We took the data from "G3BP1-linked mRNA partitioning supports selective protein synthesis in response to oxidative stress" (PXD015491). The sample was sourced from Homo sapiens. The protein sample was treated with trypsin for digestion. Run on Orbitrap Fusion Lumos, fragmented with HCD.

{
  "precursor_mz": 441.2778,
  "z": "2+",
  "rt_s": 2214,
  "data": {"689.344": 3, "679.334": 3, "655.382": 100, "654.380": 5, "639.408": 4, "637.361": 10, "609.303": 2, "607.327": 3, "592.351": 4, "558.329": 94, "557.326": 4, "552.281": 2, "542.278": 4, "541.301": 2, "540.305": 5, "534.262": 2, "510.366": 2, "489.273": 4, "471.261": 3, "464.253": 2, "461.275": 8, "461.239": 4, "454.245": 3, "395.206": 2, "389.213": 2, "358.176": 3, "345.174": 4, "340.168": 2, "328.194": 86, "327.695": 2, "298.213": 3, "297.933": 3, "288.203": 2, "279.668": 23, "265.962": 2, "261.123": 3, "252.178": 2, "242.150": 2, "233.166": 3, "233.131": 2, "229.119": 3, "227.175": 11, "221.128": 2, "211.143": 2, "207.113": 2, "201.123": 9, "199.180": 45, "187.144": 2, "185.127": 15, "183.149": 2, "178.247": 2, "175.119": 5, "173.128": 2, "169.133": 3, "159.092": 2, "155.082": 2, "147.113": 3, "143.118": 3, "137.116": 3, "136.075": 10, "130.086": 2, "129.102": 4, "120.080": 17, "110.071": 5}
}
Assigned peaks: y1 (185.127), y2 (298.213), y3 (461.275), y4 (558.329), y4 2+ (279.668), y5 (655.382), y5 2+ (328.194), b2 (227.175), y4-NH3 (541.301), a2 (199.180), internal LP-CO (183.149), internal LP (211.143), internal PY-CO (233.131), internal PY (261.123), internal PPY (358.176), internal LPPY (471.261), Imm-Y (136.075)
Putative IDs:
1. LLPPYLR(+10.01) 99%
Mods: a heavy SILAC label on R7
Elemental formula: C37[13C]6H70N6[15N]4O9
Monoisotopic mass: 880.5410 Da
Precursor mass error: +0.1 ppm
Backbone bonds with an ion: 5 of 6
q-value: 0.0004
Organism: Homo sapiens
Precursor neutral mass: 880.541 Da